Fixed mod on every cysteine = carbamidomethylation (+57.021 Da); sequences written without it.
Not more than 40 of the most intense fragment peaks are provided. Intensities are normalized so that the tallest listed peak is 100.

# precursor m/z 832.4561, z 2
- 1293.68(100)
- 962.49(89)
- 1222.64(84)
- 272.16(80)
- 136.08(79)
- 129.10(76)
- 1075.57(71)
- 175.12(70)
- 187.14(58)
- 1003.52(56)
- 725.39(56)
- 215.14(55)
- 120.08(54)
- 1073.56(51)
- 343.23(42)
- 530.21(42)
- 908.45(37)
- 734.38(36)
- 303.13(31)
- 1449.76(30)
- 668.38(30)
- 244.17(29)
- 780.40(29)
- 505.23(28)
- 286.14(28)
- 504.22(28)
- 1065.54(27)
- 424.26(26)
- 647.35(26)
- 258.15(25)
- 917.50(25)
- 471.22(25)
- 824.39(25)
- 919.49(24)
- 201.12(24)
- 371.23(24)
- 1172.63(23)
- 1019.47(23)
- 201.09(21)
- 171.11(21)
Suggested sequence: TLGVAFIEVNSETRK (0.99)
Calculated mass: 1662.8941 Da | Error: +2.1 ppm | Matched intensity: 56% | Bonds covered: 7 of 14 | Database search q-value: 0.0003 | Stretches of unproven order: T1-L2, E8-V9, N10-K15
Marked peaks: {"120.08": "F immonium", "129.10": "y1-H2O", "171.11": "LG internal", "187.14": "a2", "215.14": "b2", "244.17": "a3", "272.16": "b3", "343.23": "a4", "371.23": "b4", "424.26": "b5-H2O", "647.35": "y11^2+", "725.39": "y13^2+", "734.38": "y6", "962.49": "y8", "1075.57": "y9", "1222.64": "y10", "1293.68": "y11", "1449.76": "y13"}

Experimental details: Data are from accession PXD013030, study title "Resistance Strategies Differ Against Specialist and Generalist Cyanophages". Experimental condition: organism: Synechococcus; treatment: uninfected. Protein cleavage by trypsin. Fragmentation: HCD; instrument: Q Exactive.